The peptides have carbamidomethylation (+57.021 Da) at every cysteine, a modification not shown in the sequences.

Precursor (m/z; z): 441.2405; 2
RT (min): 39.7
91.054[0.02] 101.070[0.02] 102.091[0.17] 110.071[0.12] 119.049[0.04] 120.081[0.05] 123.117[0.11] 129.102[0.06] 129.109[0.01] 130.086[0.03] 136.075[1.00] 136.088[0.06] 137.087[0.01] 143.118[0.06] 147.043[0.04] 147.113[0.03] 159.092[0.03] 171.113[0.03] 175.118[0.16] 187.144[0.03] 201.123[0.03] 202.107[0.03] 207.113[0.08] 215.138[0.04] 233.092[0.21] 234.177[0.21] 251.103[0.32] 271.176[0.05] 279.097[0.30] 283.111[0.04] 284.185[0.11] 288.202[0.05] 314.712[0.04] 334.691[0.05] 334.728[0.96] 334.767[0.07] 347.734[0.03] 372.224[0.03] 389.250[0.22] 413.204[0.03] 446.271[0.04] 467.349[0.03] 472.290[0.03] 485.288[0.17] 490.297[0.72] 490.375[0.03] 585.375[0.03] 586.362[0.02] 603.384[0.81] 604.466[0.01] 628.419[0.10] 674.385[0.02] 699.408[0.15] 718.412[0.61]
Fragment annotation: imm(Y) = 136.075; y1 = 175.118; internal-IT-CO = 187.144; internal-IT = 215.138; a2 = 251.103; y2-NH3 = 271.176; b2 = 279.097; y2 = 288.202; y3-NH3 = 372.224; y3 = 389.250; y4-H2O = 472.290; y4 = 490.297; y5-H2O = 585.375; y5-NH3 = 586.362; y5 = 603.384; y6 = 718.412
Proposed sequence: YDITTLR
ID confidence: confident, 99%
Runners-up: nothing close
Mods: none
Elemental formula: C39H64N10O13
Calculated monoisotopic mass: 880.4654 Da
Explained intensity: 57%
Protein match: Troponin T, fast skeletal muscle (Tnnt3, Q9QZ47)
Position in protein: 240-246
Taxon: Mus musculus

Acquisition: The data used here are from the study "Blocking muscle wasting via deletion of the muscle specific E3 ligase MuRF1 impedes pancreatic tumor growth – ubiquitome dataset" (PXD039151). Material from Mus musculus was analysed. Sample conditions: material: tibialis anterior muscle (pooled); extract: diGly (K-ε-GG) ubiquitin remnant peptide enrichment. Proteins were digested with trypsin. How were the spectra acquired? On Orbitrap Fusion Lumos, using HCD.